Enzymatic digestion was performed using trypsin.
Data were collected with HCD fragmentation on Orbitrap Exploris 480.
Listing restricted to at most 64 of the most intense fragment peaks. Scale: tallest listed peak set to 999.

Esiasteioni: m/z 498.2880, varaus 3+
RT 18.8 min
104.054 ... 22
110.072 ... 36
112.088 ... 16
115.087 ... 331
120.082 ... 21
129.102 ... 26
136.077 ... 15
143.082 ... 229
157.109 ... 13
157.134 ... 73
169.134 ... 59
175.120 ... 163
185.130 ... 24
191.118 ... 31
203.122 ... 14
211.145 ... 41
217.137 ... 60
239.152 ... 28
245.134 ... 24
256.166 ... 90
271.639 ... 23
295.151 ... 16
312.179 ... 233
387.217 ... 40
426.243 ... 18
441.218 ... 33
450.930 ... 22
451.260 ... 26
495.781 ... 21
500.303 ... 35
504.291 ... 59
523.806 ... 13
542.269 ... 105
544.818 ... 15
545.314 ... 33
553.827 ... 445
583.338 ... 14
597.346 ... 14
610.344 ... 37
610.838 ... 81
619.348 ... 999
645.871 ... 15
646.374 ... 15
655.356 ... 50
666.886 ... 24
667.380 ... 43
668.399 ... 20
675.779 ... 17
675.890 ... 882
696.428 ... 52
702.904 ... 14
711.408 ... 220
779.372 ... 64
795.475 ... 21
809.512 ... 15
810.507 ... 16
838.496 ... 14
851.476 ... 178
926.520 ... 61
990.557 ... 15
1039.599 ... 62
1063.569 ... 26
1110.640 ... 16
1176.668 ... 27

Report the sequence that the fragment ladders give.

Precursor record: m/z 498.2880 | charge 3+ | neutral mass 1491.842 Da.

Beginning at water plus a proton (19.018), read the y ions from the C-terminus:
y1 175.120: +156.102 = R
y2 312.179: +137.059 = H
y3 441.218: +129.039 = E
y4 542.269: +101.051 = T
y5 655.356: +113.087 = L/I
y7 851.476: +196.120 = possibly P + V (order not shown)
Gap from the last y ion to MH+: 641.37 = a gap of unknown composition

The b ions, taken from the N-terminus, build up from a proton (1.007):
b2 143.082: +142.075 = perhaps A + A
b3 256.166: +113.084 = L/I
b? 838.496: +582.330 = a gap of unknown composition

From b 256.166, y 851.476 and the neutral mass: 386.21 = a gap of unknown composition

Reading, N- to C-terminus: [142.075]L[386.21][196.120]LTEHR (unresolved stretches are given as masses). Any L could be I.

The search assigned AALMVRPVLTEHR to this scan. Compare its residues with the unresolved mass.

The gap of 142.075 is AA, calculated 142.074.
The gap of 386.21 is MVR, calculated 386.210.
The gap of 196.120 is PV, calculated 196.121.
Whole peptide: calculated 1491.834 Da, measured 1491.842.

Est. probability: 99%
Explained peaks: 104.05: imm M | 110.07: imm H | 112.09: imm R-17 | 115.09: a2 | 143.08: b2 | 157.11: y1-18 | 157.13: internal-AL-28 | 175.12: y1 | 185.13: internal-AL | 217.14: internal-LM-28 | 245.13: internal-LM | 256.17: b3 | 271.64: y4^2+ | 295.15: y2-17 | 312.18: y2 | 387.22: internal-MVR | 426.24: y7^2+ | 441.22: y3 | 450.93: y11^3+ | 451.26: y11^3+ isotope | 495.78: y8-17^2+ | 500.30: internal-LMVR | 504.29: y8^2+ | 542.27: y4 | 544.82: y9-18^2+ | 545.31: y9-17^2+ | 553.83: y9^2+ | 610.34: y10-18^2+ | 610.84: y10-17^2+ | 619.35: y10^2+ | 655.36: y5 | 666.89: y11-18^2+ | 667.38: y11-17^2+ | 675.89: y11^2+ | 711.41: y12^2+ | 810.51: a8 | 838.50: b8 | 851.48: y7 | 990.56: y8-17